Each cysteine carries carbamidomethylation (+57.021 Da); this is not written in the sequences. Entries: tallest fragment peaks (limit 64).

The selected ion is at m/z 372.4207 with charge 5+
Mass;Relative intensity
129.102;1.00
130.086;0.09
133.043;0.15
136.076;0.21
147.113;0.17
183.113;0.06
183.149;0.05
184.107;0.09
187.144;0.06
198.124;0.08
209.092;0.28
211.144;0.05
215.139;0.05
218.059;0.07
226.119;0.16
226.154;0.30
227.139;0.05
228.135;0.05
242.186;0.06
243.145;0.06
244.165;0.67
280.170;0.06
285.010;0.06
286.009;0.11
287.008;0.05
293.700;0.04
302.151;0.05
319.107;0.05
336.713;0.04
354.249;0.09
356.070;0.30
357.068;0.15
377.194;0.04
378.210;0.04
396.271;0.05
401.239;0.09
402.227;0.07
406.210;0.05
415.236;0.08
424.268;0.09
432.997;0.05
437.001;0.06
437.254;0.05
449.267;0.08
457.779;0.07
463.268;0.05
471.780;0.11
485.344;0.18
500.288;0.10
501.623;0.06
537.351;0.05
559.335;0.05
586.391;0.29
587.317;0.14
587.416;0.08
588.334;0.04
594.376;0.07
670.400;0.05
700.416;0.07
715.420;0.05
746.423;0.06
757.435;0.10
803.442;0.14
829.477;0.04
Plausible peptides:
  LNKYGRPLLGCTIKPK (99%)
PTMs: only the fixed ones
Monoisotopic mass: 1857.0659 Da
Explained intensity: 57%
Bond coverage: 11 of 15
Protein match: Ribulose bisphosphate carboxylase large chain (rbcL, O03042)
Protein positions: 162-177
Measured neutral mass: 1857.067 Da
Fragment matches:
ion	m/z
y1-H2O	129.102
y1-NH3	130.086
Imm-C(cam)	133.043
Imm-Y	136.076
y1	147.113
y2-H2O	226.154
y2-NH3	227.139
b2	228.135
y2	244.165
y5++	293.700
int GCT	319.107
y3-H2O	354.249
int YGR	377.194
y7++	402.227
int NKY	406.210
b7++	415.236
int GRPL	424.268
b8-NH3++	463.268
b8++	471.780
y4	485.344
y13+++	501.623
y5	586.391
y12++	670.400
y6	746.423
y7	803.442

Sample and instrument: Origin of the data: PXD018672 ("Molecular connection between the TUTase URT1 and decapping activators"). The sample was prepared from Arabidopsis thaliana.